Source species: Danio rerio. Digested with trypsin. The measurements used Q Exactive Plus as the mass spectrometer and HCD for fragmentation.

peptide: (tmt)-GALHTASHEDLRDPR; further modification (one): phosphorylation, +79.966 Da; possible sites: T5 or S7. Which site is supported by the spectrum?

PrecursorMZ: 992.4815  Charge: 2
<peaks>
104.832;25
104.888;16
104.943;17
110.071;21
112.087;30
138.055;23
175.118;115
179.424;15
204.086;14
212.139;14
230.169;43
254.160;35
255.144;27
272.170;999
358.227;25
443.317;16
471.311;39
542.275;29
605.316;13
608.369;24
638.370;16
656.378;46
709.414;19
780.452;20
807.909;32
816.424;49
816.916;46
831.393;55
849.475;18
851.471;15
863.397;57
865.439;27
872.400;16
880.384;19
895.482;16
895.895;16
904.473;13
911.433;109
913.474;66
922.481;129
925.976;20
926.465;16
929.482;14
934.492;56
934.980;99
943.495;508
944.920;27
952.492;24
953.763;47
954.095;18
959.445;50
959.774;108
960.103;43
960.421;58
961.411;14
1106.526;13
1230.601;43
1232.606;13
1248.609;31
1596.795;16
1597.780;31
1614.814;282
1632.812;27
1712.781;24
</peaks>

The observation of b5 at 709.414 and b6 at 780.452 is consistent with S7 and inconsistent with T5. With the modification at S7, the peptide reads (tmt)-GALHTAS(ph)HEDLRDPR.

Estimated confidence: 0.99
Interpreted peaks: 175.12 y1, 272.17 y2, 656.38 y5, 358.23 b2, 471.31 b3, 608.37 b4, 709.41 b5, 780.45 b6, 1712.78 b13, 254.16 y2-H2O, 255.14 y2-NH3, 638.37 y5-H2O, 1106.53 y9-H3PO4, 849.48 b7-H3PO4, 1230.60 b10-H3PO4, 1614.81 b13-H3PO4, 807.91 b13-H3PO4^2, 443.32 a3, 943.50 precursor-H3PO4^2, 110.07 immonium H, 112.09 immonium R-NH3, 230.17 intact tag